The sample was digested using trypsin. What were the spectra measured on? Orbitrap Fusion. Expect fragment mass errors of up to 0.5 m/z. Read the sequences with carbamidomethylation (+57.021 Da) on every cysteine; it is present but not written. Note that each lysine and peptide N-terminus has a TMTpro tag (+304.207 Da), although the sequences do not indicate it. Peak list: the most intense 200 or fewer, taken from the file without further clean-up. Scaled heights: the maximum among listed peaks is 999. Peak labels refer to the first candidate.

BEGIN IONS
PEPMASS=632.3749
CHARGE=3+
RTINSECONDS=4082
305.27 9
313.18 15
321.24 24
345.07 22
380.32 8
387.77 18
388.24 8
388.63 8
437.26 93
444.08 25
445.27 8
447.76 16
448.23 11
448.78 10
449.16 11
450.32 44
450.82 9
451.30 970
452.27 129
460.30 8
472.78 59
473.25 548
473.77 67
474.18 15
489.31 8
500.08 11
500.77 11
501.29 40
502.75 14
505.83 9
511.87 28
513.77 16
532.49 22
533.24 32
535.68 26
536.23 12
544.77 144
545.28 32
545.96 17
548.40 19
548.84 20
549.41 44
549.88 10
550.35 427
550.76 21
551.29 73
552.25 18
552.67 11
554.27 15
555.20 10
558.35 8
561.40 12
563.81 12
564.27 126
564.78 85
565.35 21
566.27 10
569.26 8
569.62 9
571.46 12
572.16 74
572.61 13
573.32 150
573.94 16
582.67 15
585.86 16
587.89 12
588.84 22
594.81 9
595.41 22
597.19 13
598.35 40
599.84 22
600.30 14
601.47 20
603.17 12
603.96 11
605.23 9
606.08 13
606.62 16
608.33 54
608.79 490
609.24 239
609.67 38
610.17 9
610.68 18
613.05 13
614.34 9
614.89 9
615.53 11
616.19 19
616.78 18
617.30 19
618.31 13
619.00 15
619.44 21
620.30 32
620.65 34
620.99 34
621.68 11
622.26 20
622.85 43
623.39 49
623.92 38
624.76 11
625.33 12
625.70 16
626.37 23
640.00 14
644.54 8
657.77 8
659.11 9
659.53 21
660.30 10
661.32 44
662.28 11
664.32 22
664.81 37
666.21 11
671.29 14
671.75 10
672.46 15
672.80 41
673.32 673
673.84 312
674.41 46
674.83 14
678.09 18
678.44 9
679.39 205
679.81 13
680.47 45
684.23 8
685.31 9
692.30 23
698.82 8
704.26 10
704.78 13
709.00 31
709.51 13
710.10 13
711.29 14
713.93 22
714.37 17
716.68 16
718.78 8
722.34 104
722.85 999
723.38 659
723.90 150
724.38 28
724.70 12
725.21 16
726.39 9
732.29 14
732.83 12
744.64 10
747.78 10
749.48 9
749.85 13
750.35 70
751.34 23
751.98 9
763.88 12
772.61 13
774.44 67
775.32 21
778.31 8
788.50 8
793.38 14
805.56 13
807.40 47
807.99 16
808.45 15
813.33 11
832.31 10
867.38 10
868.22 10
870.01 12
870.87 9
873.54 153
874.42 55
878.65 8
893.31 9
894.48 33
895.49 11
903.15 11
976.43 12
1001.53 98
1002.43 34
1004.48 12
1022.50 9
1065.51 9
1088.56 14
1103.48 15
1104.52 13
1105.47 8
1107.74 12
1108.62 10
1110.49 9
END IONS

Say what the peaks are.
722.85	b11++
451.30	y1
673.32	b10++
608.79	b9++
550.35	y2
679.39	y3
873.54	b5
573.32	b8++
544.77	b7++
452.27	y1 isotope
564.27	b8-H2O++
1001.53	b6
437.26	b5++
750.35	y4
774.44	b4
874.42	b5 isotope
807.40	y5
661.32	b3
501.29	b6++
1002.43	b6 isotope
894.48	y6
533.24	b2
511.87	y7++
751.34	y4 isotope
775.32	b4 isotope
662.28	b3 isotope
895.49	y6 isotope

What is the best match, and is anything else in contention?
* EVQLVQSGAEVK (confidence 99%)

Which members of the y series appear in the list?
y1, y2, y3, y4, y5, y6 and y7.

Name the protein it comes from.
Anti-quaternary epitope monoclonal antibody heavy chain (F1D886), residues 12 to 23 (other genes whose proteins hold it: 10).

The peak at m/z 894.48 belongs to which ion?
What appears at m/z 894.48 is y6, namely the last 6 residues (SGAEVK), charge 1+.

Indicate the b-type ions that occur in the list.
b2, b3, b4, b5, b6, b7, b8, b9, b10 and b11.